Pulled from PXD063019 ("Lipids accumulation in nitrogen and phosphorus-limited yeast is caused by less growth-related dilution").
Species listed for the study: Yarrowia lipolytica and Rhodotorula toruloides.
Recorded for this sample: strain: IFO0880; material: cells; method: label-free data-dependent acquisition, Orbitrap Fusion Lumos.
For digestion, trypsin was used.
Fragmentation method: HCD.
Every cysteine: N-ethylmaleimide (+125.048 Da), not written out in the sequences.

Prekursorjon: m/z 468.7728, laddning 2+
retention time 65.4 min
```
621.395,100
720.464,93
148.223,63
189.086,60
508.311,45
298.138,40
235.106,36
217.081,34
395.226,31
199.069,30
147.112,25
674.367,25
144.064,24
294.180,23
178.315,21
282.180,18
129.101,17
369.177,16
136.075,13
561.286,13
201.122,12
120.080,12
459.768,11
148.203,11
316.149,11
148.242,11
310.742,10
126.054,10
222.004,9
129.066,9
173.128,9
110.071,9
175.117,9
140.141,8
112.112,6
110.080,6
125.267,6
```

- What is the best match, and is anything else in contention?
  DTVLLTFK (0.99)

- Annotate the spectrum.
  [(120.080, "F immonium"), (129.101, "y1-H2O"), (147.112, "y1"), (173.128, "int(TV-CO)"), (189.086, "a2"), (199.069, "b2-H2O"), (201.122, "int(TV)"), (217.081, "b2"), (294.180, "y2"), (298.138, "b3-H2O"), (316.149, "b3"), (395.226, "y3"), (459.768, "precursor-H2O(2+)"), (508.311, "y4"), (621.395, "y5"), (720.464, "y6")]

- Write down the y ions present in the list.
  y1, y2, y3, y4, y5 and y6.

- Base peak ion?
  The peak at m/z 621.395 is assigned to y5, which represents the last 5 residues (LLTFK), charge 1+.

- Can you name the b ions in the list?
  b2 and b3.